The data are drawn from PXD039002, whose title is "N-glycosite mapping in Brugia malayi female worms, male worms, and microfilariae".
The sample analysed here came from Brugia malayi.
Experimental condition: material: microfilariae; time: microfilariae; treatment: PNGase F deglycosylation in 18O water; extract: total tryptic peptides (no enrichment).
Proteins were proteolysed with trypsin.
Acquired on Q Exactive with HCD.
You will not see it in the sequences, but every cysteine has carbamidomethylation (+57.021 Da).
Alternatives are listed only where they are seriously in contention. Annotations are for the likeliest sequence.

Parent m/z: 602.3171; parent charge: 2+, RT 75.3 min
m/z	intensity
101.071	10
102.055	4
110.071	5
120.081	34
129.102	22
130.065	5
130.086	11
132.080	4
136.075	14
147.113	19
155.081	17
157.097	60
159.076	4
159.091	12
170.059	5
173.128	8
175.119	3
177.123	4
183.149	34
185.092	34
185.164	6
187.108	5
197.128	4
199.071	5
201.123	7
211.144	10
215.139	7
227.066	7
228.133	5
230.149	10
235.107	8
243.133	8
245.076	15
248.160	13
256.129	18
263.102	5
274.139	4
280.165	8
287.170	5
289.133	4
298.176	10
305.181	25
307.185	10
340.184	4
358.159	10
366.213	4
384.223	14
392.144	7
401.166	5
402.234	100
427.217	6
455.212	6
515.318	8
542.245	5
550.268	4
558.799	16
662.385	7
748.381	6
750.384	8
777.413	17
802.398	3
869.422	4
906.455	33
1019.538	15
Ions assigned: 147.113 y1 +K; 248.160 y2 +T; 305.181 y3 +G; 402.234 y4 +P; 515.318 y5 +L; 662.385 y6 +F; 777.413 y7 +D; 906.455 y8 +E; 1019.538 y9 +I; 558.799 y10(2+) +P; 185.092 b2 +SP; 298.176 b3 +I; 427.217 b4 +E; 542.245 b5 +D; 802.398 b7 +FL; 129.102 y1-H2O; 130.086 y1-NH3; 230.149 y2-H2O; 287.170 y3-H2O; 384.223 y4-H2O; 280.165 b3-H2O; 157.097 a2; 155.081 PG internal; 159.076 GT internal; 183.149 PI-CO internal; 211.144 PI internal; 215.139 IE-CO internal; 227.066 ED-H2O internal; 235.107 DF-CO internal; 243.133 IE internal; 245.076 ED internal; 256.129 PGT internal; 263.102 DF internal; 340.184 PIE internal; 358.159 IED internal; 392.144 EDF internal; 455.212 PIED internal; 102.055 imm(E); 120.081 imm(F)
Best match: SPIEDFLPGTK (99%)
Formula: C55H86N12O18; Monoisotopic mass: 1202.6183 Da; Matched intensity: 81%; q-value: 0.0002; Neutral mass: 1202.620 Da; Order not shown by the fragments: none